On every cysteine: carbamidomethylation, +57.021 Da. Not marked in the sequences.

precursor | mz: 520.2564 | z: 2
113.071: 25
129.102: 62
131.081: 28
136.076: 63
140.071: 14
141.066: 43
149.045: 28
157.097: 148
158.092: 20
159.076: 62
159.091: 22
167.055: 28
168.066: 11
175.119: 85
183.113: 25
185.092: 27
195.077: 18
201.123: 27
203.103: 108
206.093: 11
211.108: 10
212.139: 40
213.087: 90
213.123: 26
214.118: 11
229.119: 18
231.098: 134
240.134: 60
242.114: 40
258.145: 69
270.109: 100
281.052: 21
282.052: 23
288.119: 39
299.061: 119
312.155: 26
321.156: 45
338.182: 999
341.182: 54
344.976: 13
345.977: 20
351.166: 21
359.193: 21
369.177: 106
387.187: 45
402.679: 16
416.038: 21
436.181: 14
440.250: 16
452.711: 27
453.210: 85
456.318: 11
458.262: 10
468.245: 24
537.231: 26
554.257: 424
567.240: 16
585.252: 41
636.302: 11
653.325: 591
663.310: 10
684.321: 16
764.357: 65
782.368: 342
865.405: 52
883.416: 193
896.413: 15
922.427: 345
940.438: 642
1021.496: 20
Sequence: VGTEVTDYR
Probability: 99%
Other candidates: n/a
Mods: none
Elemental formula: C44H70N12O17
Monoisotopic mass: 1038.4982 Da
Error: +0.1 ppm
Intensity explained: 86%
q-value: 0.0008
Source protein: Acetyl-CoA carboxylase 1 (ACACA, Q13085)
Protein positions: 1412-1420
Organism: Homo sapiens
Precursor neutral mass: 1038.498 Da
Specificity: one end was not made by the enzyme
Residues whose order the peaks leave open: none
Peak annotations:
- 129.102: a2
- 131.081: internal GT-CO
- 136.076: immonium Y
- 141.066: internal GT-H2O
- 157.097: b2
- 158.092: y1-NH3
- 159.076: internal GT
- 175.119: y1
- 183.113: internal VT-H2O
- 201.123: internal VT
- 203.103: internal TE-CO
- 211.108: internal EV-H2O
- 213.087: internal TE-H2O
- 229.119: internal EV
- 231.098: internal TE
- 240.134: b3-H2O
- 258.145: b3
- 270.109: internal GTE-H2O
- 288.119: internal GTE
- 321.156: y2-NH3
- 338.182: y2
- 359.193: a4
- 369.177: b4-H2O
- 387.187: b4
- 436.181: y3-NH3
- 453.210: y3
- 468.245: b5-H2O
- 537.231: y4-NH3
- 554.257: y4
- 636.302: y5-NH3
- 653.325: y5
- 684.321: b7-H2O
- 764.357: y6-H2O
- 782.368: y6
- 883.416: y7
- 922.427: y8-H2O
- 940.438: y8

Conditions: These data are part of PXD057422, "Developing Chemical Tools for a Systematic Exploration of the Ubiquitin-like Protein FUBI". Taxonomy: Homo sapiens. The sample: strain: HEK293T; material: cell lysate pulldown; extract: neutravidin affinity pulldown. Enzyme: trypsin. Acquired on Orbitrap Exploris 480. These are deconvoluted peaks, so an ion of higher charge, the precursor included, can appear at its 1+ m/z.